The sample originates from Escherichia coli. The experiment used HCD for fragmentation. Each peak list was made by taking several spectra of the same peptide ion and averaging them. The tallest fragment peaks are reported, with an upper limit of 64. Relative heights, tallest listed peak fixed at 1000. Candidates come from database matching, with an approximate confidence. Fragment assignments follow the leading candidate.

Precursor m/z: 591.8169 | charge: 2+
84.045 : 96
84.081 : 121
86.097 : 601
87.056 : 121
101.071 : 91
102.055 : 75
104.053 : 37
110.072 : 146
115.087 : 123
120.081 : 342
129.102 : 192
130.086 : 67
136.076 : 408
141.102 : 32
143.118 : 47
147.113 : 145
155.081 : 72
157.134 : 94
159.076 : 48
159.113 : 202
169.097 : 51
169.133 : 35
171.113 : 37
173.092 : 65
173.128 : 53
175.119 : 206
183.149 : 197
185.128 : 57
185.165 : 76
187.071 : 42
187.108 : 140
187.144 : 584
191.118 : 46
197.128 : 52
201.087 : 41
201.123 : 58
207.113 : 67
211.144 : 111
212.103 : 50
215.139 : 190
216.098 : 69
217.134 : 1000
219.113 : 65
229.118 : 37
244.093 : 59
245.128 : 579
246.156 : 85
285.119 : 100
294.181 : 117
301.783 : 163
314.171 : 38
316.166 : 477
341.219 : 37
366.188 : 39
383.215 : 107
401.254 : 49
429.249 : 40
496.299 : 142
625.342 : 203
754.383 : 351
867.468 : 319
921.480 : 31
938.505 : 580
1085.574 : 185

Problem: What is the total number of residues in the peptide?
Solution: 10 residues long.

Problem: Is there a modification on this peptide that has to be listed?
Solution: No.

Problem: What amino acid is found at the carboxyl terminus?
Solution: Arginine (R)

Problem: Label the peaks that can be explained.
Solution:
* 84.045 = immonium E-H2O
* 86.097 = immonium L/I
* 102.055 = immonium E
* 110.072 = immonium H
* 120.081 = immonium F
* 157.134 = AL-CO internal
* 175.119 = y1
* 185.128 = AL internal
* 191.118 = FA-CO internal
* 217.134 = a2
* 219.113 = FA internal
* 245.128 = b2
* 246.156 = y2
* 314.171 = ALE internal
* 316.166 = b3
* 366.188 = y3-NH3
* 383.215 = y3
* 401.254 = a4
* 429.249 = b4
* 496.299 = y4
* 625.342 = y5
* 754.383 = y6
* 867.468 = y7
* 921.480 = y8-NH3
* 938.505 = y8
* 1085.574 = y9

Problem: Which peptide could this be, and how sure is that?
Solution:
1. PFALEELHAR (prob. 0.99)

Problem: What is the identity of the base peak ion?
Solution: The ion a2 accounts for m/z 217.134: the first 2 residues (PF), charge 1+, minus CO.

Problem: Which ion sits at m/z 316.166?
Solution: The identity of the m/z 316.166 peak is b3: the first 3 residues (PFA), charge 1+.